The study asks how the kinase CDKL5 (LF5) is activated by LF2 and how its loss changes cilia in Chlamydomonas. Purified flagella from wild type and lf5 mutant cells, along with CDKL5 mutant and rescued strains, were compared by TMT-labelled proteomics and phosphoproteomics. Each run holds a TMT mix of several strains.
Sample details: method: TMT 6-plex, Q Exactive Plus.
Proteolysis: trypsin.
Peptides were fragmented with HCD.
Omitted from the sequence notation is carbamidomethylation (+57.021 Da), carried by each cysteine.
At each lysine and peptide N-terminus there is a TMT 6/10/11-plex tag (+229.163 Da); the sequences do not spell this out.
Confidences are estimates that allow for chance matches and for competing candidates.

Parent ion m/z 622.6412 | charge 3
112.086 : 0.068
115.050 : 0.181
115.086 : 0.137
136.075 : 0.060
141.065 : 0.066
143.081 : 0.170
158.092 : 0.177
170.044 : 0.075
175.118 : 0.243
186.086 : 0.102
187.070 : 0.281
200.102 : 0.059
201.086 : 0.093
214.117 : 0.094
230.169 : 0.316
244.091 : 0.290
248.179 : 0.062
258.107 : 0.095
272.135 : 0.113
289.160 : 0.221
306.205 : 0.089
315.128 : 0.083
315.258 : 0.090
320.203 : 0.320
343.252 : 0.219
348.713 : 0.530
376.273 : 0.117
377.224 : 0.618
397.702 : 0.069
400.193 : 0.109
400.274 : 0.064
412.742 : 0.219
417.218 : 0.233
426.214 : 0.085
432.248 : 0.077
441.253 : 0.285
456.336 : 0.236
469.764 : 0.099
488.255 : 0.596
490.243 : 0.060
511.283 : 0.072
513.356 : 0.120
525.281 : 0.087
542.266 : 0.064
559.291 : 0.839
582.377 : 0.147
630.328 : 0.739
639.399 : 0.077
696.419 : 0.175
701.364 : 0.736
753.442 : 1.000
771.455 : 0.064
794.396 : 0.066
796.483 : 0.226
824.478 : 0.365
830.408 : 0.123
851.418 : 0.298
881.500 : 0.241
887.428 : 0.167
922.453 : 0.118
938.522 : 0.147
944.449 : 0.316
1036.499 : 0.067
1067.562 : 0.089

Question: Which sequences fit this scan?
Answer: LLGS[Phospho]GGGAGGEAAAAQGGR, near certain, 99%

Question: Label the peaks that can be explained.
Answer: 753.44 [b7-H3PO4], 559.29 [y6], 630.33 [y7], 701.36 [y8], 488.26 [y5], 824.48 [b8-H3PO4], 944.45 [y11], 230.17 [intact tag], 851.42 [b7], 244.09 [internal-GGE], 187.07 [internal-GE], 175.12 [y1], 881.50 [b9-H3PO4], 456.34 [b2], 417.22 [y4], 289.16 [y3], 343.25 [b1], 115.05 [internal-GG], 158.09 [y1-NH3], 696.42 [b6-H3PO4], 143.08 [internal-AA], 887.43 [y10], 582.38 [b4-H3PO4], 938.52 [b10-H3PO4], 115.09 [internal-AA-CO], 830.41 [y9], 513.36 [b3], 922.45 [b8], 272.14 [y3-NH3], 400.19 [y4-NH3], 186.09 [internal-QG], 258.11 [internal-GEA], 214.12 [internal-AAA], 201.09 [internal-EA], 315.26 [a1], 1067.56 [b11-H3PO4], 315.13 [internal-AGGE], 639.40 [b5-H3PO4], 112.09 [immonium R-NH3], 1036.50 [b10], 794.40 [b6], 542.27 [y6-NH3], 200.10 [internal-AQ]

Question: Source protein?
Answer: C2 domain-containing protein (CHLRE_06g254850v5, A0A2K3DM86), residues 575 to 593.